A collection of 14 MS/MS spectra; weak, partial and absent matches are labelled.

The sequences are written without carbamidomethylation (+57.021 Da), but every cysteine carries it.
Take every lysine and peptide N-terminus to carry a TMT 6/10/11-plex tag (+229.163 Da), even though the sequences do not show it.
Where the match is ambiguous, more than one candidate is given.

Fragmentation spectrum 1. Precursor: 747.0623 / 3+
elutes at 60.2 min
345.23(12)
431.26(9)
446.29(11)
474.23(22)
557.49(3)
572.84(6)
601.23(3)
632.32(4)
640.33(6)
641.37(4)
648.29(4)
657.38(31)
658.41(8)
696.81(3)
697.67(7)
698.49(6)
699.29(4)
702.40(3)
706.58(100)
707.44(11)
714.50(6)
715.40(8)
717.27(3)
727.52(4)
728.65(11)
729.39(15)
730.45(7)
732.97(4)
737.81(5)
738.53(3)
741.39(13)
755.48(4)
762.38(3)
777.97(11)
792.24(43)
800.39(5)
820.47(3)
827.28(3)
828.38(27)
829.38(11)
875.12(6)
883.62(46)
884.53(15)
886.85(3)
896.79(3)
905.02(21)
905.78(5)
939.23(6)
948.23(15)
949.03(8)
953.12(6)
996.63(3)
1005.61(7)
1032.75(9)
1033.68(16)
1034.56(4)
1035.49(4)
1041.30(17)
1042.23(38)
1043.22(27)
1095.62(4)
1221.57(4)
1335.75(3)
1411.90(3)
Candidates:
1. DEPQEPSNKVPEQQR: probable, 95%
Modifications: only the fixed ones
Calculated mass: 2238.1646 Da
Bond coverage: 6 of 14
Protein: Nucleoprotein TPR (TPR, P12270)
Location: 1629-1643
Fragment matches:
b1	345.23
y3	431.26
a2	446.29
b2	474.23
y7++	557.49
y5-NH3	640.33
y5	657.38
y5 isotope	658.41
y10++	706.58
parent-H2O+++	741.39
b10++	792.24
a5	800.39
b5	828.38
b5 isotope	829.38
y13++	883.62
b12++	905.02
y14++	948.23
y7-H2O	1095.62
y10	1411.90

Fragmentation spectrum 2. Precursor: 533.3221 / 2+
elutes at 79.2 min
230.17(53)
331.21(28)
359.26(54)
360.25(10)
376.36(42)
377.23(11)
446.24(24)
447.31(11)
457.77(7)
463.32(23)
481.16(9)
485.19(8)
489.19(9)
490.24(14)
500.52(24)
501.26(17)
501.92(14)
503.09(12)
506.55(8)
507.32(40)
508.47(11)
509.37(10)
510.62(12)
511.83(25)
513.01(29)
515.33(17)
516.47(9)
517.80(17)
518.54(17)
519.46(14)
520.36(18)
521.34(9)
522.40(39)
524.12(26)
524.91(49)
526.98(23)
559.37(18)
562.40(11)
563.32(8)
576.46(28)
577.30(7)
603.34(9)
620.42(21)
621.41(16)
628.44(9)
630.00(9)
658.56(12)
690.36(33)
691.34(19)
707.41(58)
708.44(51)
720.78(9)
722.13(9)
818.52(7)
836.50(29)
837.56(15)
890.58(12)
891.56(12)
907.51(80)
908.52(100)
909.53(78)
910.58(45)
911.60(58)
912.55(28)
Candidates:
1. FSRSALR: outside chance, 30%
Fragment matches:
y3	359.26
y3 isotope	360.25
y4 or b2-H2O	446.24
b3-NH3	603.34
b3	620.42
b4	707.41

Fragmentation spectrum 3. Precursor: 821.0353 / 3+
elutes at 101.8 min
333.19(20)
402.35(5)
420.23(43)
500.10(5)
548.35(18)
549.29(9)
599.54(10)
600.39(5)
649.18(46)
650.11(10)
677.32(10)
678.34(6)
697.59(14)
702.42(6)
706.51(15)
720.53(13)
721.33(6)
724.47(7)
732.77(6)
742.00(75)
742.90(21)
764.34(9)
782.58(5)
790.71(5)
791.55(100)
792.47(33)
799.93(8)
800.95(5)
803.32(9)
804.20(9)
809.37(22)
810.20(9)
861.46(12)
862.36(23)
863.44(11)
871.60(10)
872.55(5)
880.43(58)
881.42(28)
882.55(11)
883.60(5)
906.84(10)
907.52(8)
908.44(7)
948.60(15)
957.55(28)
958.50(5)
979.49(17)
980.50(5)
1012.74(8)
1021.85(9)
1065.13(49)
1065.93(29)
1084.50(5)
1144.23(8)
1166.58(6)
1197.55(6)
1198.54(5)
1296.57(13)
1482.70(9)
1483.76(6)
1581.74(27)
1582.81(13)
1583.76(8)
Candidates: unknown

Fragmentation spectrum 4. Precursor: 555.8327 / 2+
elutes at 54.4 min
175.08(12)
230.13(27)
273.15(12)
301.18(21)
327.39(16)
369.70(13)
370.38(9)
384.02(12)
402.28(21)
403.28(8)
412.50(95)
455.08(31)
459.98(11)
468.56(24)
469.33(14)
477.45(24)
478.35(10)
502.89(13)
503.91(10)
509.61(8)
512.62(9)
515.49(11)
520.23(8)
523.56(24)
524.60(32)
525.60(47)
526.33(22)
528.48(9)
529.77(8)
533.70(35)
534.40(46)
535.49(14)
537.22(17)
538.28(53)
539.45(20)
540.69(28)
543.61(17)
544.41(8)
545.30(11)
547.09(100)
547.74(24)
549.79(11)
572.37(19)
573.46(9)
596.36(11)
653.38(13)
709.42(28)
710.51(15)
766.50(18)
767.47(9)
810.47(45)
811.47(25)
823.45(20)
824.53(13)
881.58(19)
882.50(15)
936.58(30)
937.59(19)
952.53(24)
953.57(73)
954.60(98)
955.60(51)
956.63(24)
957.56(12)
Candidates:
1. ATHGGLGLR: probable, 95%
Modifications: only the fixed ones
Calculated mass: 1109.6508 Da
Bond coverage: 8 of 8
Protein: Neuropilin-1 (NRP1, O14786)
Location: 569-577
Fragment matches:
y1	175.08
a1	273.15
b1	301.18
b2	402.28
b2 isotope	403.28
b7++	412.50
y5	515.49
parent-H2O++	547.09
y6	572.37
y6 isotope	573.46
b4	596.36
b5	653.38
y7	709.42
y7 isotope	710.51
b6	766.50
b6 isotope	767.47
y8	810.47
y8 isotope	811.47
b7	823.45
b7 isotope	824.53
b8	936.58
b8 isotope	937.59

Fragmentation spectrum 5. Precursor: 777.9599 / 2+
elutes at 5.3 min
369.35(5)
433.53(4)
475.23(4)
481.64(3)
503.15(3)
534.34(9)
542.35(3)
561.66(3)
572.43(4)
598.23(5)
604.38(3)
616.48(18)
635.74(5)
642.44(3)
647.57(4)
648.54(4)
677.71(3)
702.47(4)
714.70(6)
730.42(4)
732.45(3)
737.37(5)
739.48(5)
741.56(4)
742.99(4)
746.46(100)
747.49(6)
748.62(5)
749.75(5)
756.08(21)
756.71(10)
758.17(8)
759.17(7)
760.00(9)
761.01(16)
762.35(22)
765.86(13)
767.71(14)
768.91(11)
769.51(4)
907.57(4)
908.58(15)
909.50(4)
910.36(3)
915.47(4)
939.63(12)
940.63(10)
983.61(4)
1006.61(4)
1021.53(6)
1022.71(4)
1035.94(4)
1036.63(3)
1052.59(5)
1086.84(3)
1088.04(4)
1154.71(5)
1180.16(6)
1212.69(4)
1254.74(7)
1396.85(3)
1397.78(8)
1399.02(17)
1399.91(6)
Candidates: unidentified

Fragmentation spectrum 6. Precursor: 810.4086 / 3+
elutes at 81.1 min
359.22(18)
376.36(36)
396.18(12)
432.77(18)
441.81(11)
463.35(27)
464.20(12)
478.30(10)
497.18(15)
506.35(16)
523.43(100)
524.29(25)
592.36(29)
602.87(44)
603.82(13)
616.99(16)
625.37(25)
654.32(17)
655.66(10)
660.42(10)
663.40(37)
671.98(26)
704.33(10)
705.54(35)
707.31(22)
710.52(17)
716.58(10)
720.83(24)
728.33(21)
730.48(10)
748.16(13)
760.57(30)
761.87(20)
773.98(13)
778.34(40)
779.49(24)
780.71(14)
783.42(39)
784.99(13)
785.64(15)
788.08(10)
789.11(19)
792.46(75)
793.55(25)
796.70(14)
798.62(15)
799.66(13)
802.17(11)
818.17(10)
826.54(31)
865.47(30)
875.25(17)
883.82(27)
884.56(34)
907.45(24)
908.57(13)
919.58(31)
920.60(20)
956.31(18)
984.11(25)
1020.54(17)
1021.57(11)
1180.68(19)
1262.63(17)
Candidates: no reliable match

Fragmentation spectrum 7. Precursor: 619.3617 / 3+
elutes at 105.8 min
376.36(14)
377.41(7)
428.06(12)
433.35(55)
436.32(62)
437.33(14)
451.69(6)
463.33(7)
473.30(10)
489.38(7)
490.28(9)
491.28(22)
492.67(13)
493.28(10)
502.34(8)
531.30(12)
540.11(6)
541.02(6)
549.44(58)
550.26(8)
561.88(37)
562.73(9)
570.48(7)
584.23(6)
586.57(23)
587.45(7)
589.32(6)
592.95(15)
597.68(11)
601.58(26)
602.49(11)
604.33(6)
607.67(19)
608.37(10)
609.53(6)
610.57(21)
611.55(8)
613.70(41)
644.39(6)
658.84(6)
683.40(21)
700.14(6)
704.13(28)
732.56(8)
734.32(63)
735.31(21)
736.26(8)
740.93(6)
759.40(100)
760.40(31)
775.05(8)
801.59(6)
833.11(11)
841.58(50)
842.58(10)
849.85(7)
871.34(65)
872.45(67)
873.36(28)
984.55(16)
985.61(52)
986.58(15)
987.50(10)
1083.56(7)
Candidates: unassigned

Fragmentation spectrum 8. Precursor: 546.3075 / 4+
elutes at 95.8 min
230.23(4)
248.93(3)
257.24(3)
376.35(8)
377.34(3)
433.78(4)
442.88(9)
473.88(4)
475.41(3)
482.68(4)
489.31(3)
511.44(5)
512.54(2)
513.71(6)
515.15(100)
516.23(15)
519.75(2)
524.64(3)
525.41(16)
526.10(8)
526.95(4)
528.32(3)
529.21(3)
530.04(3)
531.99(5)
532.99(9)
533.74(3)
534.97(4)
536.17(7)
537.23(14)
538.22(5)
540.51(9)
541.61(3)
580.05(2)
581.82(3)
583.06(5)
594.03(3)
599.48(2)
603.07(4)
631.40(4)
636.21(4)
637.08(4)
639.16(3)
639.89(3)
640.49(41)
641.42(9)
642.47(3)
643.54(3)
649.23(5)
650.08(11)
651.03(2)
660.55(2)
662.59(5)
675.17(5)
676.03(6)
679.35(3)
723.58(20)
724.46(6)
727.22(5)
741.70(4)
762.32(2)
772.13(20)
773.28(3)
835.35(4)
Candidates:
1. LPAEPPALLQTHPPCRR: uncertain, 45%
Fragment matches:
b3	511.44
y13+++	515.15
b4	640.49
b4 isotope	641.42
y12++	723.58
y13++	772.13

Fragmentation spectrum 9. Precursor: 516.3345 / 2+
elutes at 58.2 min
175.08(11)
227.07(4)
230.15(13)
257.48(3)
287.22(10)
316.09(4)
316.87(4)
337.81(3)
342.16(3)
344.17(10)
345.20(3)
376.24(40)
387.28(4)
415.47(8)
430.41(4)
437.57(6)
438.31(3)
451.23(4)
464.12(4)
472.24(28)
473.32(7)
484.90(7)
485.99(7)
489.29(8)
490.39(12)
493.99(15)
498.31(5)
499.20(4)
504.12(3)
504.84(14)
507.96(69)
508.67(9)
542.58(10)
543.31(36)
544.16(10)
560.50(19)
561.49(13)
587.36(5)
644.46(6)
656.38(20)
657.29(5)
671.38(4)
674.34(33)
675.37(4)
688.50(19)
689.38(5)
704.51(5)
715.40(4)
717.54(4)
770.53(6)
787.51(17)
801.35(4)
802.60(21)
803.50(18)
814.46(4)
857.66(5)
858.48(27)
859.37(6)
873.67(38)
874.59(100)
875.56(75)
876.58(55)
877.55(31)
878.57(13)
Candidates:
1. GGGAALK: favoured, 80%
Fragment matches:
b1	287.22
b2	344.17
y1	376.24
b4	472.24
b4 isotope	473.32
y2	489.29
b5	543.31
b5 isotope	544.16
y3	560.50
b6	656.38
b6 isotope	657.29
y5-NH3	671.38
y5	688.50
y5 isotope	689.38

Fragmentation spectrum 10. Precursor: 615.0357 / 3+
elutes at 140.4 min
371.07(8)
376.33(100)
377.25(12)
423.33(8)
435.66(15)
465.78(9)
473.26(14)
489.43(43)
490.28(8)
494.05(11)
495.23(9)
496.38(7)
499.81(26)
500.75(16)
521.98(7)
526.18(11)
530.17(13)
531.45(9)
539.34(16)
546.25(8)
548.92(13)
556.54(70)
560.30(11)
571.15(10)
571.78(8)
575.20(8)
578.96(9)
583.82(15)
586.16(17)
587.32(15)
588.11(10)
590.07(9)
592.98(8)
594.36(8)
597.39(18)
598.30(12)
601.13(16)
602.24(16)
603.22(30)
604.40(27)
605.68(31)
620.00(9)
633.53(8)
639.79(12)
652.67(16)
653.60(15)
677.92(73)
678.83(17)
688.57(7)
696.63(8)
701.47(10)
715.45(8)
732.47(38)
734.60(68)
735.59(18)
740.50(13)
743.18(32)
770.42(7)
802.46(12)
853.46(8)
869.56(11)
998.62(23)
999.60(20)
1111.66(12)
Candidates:
1. VQVALEELQDLK: secure, 99%
Modifications: only the fixed ones
Calculated mass: 1842.0868 Da
Bond coverage: 7 of 11
Protein: Cytoplasmic dynein 1 heavy chain 1 (DYNC1H1, Q14204)
Location: 1319-1330
Fragment matches:
y1	376.33
y1 isotope	377.25
y5++	423.33
y2	489.43
y2 isotope	490.28
b7++	499.81
b3-NH3	539.34
b8++	556.54
y3	604.40
b10++	677.92
y4-NH3	715.45
y4	732.47
b11++	734.60
b5	740.50
b6	869.56
b7	998.62
b8	1111.66

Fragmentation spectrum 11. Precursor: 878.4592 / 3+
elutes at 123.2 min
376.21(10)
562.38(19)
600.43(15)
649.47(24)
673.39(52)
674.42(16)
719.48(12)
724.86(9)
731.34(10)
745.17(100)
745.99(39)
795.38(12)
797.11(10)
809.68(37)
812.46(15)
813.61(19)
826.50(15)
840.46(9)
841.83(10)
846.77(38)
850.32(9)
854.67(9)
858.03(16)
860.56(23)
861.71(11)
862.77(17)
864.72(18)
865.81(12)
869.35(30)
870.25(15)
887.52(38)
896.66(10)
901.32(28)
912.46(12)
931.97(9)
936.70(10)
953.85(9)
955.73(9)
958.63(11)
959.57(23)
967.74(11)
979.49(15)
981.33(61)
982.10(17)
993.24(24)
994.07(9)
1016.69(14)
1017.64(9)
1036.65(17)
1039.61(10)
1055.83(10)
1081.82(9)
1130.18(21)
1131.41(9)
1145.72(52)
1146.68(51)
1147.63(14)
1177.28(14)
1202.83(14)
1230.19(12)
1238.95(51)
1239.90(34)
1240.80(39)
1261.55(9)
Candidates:
1. ISQDVDKEDEFGYSWK: probable, 95%
Modifications: only the fixed ones
Calculated mass: 2632.3629 Da
Bond coverage: 9 of 15
Protein: Multiple PDZ domain protein (MPDZ, O75970)
Location: 1320-1335
Fragment matches:
y1	376.21
y2	562.38
y3	649.47
b4	673.39
b4 isotope	674.42
b9++	745.17
b10++	809.68
y4	812.46
b6	887.52
y11++	931.97
y12++	981.33
b13++	993.24
y6	1016.69
y6 isotope	1017.64
b14++	1036.65
y7	1145.72

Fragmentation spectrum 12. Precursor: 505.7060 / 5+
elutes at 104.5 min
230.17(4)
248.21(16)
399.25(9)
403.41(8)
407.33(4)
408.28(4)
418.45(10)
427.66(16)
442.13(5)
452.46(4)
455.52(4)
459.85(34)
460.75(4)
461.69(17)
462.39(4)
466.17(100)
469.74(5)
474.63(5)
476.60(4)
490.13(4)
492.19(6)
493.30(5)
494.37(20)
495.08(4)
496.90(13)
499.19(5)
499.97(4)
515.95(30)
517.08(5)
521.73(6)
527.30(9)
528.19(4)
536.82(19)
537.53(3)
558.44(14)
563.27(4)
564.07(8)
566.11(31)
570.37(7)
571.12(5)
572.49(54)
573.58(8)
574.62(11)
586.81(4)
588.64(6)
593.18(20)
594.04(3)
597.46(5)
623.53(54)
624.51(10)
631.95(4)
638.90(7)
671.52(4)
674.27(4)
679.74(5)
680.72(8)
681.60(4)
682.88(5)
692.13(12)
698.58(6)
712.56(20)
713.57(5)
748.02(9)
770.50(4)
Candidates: unknown

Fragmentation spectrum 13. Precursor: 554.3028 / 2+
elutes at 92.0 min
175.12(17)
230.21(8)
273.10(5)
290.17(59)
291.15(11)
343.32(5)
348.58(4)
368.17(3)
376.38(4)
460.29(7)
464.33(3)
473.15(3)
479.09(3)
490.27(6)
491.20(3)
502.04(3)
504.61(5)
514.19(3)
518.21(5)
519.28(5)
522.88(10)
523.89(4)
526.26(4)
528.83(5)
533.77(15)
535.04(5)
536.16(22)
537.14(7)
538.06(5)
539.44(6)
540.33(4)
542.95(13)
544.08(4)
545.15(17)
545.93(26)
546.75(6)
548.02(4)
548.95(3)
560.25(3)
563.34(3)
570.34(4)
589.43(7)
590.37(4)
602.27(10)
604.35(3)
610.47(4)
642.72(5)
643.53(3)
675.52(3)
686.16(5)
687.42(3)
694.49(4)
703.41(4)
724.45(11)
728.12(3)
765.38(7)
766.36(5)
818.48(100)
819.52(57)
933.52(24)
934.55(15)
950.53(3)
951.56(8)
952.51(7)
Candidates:
1. IFVNDDR: favoured, 80%
Fragment matches:
y1	175.12
y2-NH3	273.10
y2	290.17
b1	343.32
b2	490.27
b2 isotope	491.20
y4	519.28
parent-H2O++	545.15
b3	589.43
b4	703.41
y6	765.38
b5	818.48
b5 isotope	819.52
b6	933.52
b6 isotope	934.55

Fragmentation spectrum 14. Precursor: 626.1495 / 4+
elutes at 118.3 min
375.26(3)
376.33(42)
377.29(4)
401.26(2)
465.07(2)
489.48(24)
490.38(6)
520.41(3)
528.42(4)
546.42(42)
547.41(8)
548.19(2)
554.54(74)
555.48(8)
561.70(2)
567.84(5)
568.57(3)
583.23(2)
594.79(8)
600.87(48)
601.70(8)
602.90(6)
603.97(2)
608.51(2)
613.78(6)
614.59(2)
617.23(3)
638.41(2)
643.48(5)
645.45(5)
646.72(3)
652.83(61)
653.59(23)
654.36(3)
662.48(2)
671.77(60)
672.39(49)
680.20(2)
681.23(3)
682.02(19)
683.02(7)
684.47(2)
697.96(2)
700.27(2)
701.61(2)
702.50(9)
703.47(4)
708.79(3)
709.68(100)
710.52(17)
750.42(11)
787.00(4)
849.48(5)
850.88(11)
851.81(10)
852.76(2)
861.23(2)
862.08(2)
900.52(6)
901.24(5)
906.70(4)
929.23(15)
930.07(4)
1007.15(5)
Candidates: no reliable match

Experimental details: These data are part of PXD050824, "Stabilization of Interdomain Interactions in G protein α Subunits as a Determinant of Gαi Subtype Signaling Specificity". Source species: Homo sapiens. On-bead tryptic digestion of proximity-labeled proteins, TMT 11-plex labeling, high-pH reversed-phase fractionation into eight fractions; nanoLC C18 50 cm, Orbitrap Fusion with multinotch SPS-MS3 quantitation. Proteins were subjected to digestion with trypsin. Instrument = Orbitrap Fusion; fragmentation = CID. The fragment scans are low resolution (about ±0.5 m/z).